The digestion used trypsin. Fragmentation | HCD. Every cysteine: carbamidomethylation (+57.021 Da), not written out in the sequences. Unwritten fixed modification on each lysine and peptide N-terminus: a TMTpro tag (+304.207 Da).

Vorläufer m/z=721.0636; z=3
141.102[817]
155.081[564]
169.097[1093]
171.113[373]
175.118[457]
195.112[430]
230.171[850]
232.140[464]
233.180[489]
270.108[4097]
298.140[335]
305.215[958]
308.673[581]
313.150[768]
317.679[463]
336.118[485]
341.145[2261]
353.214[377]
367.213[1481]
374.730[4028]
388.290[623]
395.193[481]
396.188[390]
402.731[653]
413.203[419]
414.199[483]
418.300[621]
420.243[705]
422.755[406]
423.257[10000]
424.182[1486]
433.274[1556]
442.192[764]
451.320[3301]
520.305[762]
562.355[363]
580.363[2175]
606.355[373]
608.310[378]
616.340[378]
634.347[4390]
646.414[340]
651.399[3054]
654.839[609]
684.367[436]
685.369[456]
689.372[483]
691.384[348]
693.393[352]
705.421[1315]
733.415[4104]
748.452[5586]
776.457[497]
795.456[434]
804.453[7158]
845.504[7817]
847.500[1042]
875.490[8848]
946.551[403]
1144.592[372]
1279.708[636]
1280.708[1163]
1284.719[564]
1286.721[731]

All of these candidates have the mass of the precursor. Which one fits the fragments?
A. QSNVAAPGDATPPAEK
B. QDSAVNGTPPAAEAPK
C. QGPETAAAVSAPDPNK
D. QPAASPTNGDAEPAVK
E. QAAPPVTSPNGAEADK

QSNVAAPGDATPPAEK, option A.

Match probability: 99%
Interpreted peaks: 451.320 = y1 +K | 580.363 = y2 +E | 651.399 = y3 +A | 748.452 = y4 +P | 374.730 = y4^2 | 845.504 = y5 +P | 423.257 = y5^2 | 946.551 = y6 +T | 433.274 = b1 +Q | 520.305 = b2 +S | 634.347 = b3 +N | 733.415 = b4 +V | 804.453 = b5 +A | 875.490 = b6 +A | 1144.592 = b9 +PGD | 562.355 = y2-18 | 616.340 = b3-18 | 606.355 = a3 | 705.421 = a4 | 776.457 = a5 | 847.500 = a6 | 141.102 = internal AP-28 | 155.081 = internal PG | 169.097 = internal AP | 171.113 = internal VA | 195.112 = internal PP | 270.108 = internal PGD | 298.140 = internal PAE | 341.145 = internal APGD | 395.193 = internal PPAE | 442.192 = internal PGDAT | 305.215 = tag ion